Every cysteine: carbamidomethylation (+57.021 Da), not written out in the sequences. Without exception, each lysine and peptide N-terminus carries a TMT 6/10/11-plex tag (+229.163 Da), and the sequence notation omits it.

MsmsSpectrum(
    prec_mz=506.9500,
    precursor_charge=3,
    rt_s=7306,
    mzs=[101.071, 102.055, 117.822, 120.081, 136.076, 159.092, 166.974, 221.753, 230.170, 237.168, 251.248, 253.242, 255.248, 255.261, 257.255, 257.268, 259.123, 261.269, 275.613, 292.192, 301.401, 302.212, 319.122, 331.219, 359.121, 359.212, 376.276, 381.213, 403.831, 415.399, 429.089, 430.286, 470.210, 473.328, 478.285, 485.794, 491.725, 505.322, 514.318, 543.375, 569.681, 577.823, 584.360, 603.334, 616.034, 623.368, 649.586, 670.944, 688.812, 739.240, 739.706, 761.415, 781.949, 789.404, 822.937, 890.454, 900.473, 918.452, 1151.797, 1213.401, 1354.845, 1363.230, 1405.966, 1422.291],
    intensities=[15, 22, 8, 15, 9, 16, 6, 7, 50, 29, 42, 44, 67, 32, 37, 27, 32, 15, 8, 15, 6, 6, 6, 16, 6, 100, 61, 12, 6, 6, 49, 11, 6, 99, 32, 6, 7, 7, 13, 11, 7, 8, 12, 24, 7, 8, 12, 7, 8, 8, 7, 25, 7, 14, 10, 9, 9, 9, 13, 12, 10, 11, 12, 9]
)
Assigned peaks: b1 = 359.21, y2 = 473.33, y1 = 376.28, whole tag = 230.17, a2 = 478.29, y2 2+ = 237.17, b3 = 603.33, E immonium = 102.06, a1 = 331.22, W immonium = 159.09, F immonium = 120.08, Q immonium = 101.07, y3-NH3 = 584.36, b5 = 918.45, a5 = 890.45
First choice: EFPWEQPK (almost certain)
Modifications: only the fixed ones
Molecular formula: C67[13C]8H109N13[15N]2O18
Matched intensity: 42%
Cleavages seen: 5 of 7
Source protein: S-adenosylmethionine synthase (A0A3Q2DDT7)
Protein's organism: Cyprinodon variegatus
Observed mass: 1517.828 Da

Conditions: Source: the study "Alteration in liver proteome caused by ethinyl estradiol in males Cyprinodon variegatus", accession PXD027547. In terms of species, the sample is from Cyprinodon variegatus. Conditions of this sample: run type: fraction series; material: liver; sex: male; TMT mix: 5 ethinyl estradiol 100 ng/L pools and 5 solvent control (DMSO) pools; time: 7 days exposure. Proteins were digested with trypsin. The instrument was LTQ Orbitrap Elite.